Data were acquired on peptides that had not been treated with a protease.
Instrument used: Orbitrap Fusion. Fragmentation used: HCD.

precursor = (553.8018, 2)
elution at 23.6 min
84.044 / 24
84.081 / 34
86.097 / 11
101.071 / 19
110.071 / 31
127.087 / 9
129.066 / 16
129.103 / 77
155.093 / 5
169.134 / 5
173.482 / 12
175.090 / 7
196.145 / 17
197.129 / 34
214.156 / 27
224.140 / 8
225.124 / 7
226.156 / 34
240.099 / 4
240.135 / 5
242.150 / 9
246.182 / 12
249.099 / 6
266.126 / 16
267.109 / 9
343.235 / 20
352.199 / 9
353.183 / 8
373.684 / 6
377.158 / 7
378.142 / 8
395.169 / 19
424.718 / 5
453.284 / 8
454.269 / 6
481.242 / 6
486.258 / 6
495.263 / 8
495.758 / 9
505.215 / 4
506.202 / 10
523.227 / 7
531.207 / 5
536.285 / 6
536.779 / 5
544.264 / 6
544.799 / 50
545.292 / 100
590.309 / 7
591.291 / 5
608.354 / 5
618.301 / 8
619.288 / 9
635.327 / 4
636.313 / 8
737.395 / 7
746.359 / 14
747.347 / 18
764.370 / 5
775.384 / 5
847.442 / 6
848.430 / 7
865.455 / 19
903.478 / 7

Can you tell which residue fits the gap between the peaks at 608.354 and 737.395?
The distance between the peaks is 129.041, which fits the residue mass of glutamate (E), 129.043.

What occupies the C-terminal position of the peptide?
Valine, V.

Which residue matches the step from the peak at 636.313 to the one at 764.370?
The gap comes to 128.057. The residue that fits is glutamine (Q), residue mass 128.059.

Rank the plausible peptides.
1. QIQEHQPKV - 99%

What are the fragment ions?
84.044: immonium E-H2O
84.081: immonium K-NH3
86.097: immonium L/I
101.071: a1
110.071: immonium H
214.156: a2
224.140: b2-H2O
225.124: b2-NH3
226.156: PK internal
242.150: b2
246.182: y2
249.099: EH-H2O internal
266.126: HQ internal
267.109: EH internal
343.235: y3
352.199: b3-H2O
353.183: b3-NH3
373.684: b6-H2O++
377.158: QEH-H2O internal
395.169: QEH internal
424.718: y7-NH3++
453.284: y4-H2O
454.269: y4-NH3
481.242: b4-H2O
486.258: b8-H2O++
495.263: b8++
523.227: QEHQ internal
544.799: parent-H2O++
545.292: parent-NH3++
608.354: y5
618.301: b5-H2O
619.288: b5-NH3
636.313: b5
737.395: y6
746.359: b6-H2O
747.347: b6-NH3
764.370: b6
847.442: y7-H2O
848.430: y7-NH3
865.455: y7